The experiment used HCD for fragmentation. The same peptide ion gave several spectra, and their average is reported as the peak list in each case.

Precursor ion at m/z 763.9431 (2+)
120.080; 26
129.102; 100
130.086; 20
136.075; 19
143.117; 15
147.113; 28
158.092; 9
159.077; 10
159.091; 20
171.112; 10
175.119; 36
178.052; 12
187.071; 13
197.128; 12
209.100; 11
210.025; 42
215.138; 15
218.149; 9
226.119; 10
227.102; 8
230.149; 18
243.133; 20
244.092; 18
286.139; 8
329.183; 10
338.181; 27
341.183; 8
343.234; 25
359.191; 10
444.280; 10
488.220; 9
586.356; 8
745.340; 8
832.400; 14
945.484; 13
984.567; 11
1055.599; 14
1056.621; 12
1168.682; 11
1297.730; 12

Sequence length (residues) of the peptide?
Number of residues: 15.

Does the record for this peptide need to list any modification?
No modification to report.

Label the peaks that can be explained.
129.102: y1-H2O+
147.113: y1+
343.234: y3+
130.086: y1-NH3+
230.149: b2+
1055.599: y11+
1297.730: y13+
984.567: y10+
1168.682: y12+
444.280: y4+
359.191: b3+
586.356: y6+
341.183: b3-H2O+

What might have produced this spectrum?
TKELAEVVAAATPVK (prob. 99%)